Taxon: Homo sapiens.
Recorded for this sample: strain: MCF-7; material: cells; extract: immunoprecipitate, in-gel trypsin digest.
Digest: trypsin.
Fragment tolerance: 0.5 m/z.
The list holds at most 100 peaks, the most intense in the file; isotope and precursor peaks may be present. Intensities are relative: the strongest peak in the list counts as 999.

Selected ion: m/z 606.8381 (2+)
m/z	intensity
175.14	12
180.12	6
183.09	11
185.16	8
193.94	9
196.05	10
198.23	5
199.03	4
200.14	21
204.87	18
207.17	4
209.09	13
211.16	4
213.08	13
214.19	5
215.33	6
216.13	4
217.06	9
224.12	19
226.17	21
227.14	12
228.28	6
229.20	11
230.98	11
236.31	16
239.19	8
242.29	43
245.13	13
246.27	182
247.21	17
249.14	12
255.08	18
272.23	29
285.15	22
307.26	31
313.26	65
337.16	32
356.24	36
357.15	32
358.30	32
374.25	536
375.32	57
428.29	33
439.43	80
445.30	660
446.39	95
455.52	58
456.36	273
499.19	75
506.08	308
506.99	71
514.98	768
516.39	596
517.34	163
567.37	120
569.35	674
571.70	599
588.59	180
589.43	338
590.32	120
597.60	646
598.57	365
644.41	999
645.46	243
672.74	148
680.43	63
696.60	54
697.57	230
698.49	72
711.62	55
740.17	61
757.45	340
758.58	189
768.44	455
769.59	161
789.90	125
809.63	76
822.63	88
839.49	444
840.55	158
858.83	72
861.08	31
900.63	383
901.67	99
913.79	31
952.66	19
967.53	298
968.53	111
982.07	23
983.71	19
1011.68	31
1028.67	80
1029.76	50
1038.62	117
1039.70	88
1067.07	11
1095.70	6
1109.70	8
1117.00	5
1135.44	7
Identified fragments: y2 246.27 | a3 285.15 | b3 313.26 | y3-18 356.24 | y3 374.25 | y3 iso1 375.32 | y4 445.30 | y4 iso1 446.39 | b4 456.36 | y9^2+ 514.98 | y5 516.39 | y5 iso1 517.34 | b5 569.35 | y10^2+ 571.70 | prec-18^2+ 597.60 | y6 644.41 | y6 iso1 645.46 | b6-17 680.43 | b6 697.57 | b6 iso1 698.49 | y7 757.45 | y7 iso1 758.58 | b7 768.44 | b7 iso1 769.59 | b8 839.49 | b8 iso1 840.55 | y8 900.63 | y8 iso1 901.67 | b9 967.53 | b9 iso1 968.53 | y9 1028.67 | y9 iso1 1029.76 | b10 1038.62 | b10 iso1 1039.70
Best match: ALQE(me)LQAAQAR
Chance of being right: 0.90
Modified residues: methylation on E4 | Precursor error: -0.5 ppm | Source protein: KN motif and ankyrin repeat domain-containing protein 2 (KANK2, Q63ZY3) | Observed mass: 1211.662 Da | Residues the ladder does not order: none